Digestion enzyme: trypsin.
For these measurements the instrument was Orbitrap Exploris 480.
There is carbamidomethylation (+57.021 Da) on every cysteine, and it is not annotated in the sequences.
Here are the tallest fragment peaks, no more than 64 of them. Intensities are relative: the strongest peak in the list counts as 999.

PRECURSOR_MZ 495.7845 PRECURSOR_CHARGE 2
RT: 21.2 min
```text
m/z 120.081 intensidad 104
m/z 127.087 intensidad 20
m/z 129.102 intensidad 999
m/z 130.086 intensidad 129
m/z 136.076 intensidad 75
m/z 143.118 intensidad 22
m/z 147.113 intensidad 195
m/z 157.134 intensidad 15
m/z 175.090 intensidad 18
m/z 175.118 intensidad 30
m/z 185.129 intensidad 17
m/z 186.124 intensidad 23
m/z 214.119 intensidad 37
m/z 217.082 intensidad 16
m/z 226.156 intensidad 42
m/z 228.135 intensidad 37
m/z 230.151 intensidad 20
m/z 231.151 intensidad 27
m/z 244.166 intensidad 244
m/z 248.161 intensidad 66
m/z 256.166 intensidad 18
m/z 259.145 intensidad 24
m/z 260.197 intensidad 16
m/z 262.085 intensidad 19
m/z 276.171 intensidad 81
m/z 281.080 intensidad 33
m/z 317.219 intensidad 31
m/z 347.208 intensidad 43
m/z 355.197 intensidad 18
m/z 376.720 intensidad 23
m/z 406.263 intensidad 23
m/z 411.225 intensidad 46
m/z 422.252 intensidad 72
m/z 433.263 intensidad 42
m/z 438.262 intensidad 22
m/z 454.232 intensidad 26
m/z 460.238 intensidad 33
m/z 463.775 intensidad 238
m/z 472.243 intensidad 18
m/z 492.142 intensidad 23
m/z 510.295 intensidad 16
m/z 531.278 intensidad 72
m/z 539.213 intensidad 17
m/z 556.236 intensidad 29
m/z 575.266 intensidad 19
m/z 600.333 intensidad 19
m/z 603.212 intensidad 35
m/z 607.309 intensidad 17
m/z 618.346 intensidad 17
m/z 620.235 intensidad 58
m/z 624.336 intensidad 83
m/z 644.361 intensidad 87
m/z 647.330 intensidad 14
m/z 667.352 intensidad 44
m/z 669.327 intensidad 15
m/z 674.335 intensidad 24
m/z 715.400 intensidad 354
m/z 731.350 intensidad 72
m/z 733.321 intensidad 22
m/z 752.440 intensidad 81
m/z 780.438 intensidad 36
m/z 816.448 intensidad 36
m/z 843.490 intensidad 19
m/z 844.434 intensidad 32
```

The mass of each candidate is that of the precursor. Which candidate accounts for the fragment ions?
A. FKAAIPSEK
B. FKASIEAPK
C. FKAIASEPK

Choose C, FKAIASEPK.

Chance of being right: 99%
Fragment matches: {"y1": 147.113, "y2": 244.166, "y4": 460.238, "y5": 531.278, "y6": 644.361, "y7": 715.400, "y8": 843.490, "y8++": 422.252, "b2": 276.171, "b3": 347.208, "y1-H2O": 129.102, "y1-NH3": 130.086, "y2-H2O": 226.156, "y3-H2O": 355.197, "b2-NH3": 259.145, "int. AIA": 256.166, "immonium F": 120.081}